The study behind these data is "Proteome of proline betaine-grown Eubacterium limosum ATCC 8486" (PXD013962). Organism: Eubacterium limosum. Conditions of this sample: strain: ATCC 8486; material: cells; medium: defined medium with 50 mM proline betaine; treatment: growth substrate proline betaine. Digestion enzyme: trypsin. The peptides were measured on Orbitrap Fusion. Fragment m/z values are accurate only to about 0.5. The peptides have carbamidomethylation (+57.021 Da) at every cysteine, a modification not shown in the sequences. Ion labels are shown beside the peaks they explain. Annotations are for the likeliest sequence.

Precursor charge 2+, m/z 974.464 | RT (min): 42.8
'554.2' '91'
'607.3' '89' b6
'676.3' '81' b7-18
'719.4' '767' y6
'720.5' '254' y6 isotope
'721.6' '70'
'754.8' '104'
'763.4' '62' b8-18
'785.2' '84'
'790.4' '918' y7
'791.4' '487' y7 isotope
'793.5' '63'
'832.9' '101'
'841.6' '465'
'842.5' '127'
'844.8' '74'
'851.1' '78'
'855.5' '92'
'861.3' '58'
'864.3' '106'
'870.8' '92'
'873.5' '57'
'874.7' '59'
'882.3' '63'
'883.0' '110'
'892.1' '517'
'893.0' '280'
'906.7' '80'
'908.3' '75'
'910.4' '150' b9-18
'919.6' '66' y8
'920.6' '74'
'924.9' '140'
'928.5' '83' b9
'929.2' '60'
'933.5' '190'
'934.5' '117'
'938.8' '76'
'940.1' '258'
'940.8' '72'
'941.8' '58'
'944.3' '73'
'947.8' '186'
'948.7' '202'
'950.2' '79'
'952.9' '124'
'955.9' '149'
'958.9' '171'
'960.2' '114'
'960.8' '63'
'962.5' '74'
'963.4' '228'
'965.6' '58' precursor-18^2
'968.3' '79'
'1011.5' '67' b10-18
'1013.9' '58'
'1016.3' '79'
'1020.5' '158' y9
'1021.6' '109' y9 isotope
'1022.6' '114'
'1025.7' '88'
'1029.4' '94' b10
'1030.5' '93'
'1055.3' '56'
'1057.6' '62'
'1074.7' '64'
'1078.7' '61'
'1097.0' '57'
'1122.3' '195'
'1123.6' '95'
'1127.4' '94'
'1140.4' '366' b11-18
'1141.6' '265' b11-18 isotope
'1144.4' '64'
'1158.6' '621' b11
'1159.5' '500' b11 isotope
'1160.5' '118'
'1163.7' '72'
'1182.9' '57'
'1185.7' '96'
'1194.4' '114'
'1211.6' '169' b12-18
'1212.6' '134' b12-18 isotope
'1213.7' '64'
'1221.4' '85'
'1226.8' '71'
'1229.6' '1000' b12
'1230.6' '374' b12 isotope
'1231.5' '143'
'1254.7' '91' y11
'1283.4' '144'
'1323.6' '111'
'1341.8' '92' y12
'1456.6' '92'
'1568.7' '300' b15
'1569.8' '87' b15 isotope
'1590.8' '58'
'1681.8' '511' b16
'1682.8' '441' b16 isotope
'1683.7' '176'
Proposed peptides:
1. DATATFSSFTEAPEIITF (prob. 90%)
Matched intensity: 51%
Protein: NimC/NimA family protein (B2M23_18960, A0AAC9QWQ9)
Position in protein: 113-130
Organism: Eubacterium limosum
Observed mass: 1946.913 Da
Order not fixed by the main ion series: D1-F6, S8-F9, P13-I15, T17-F18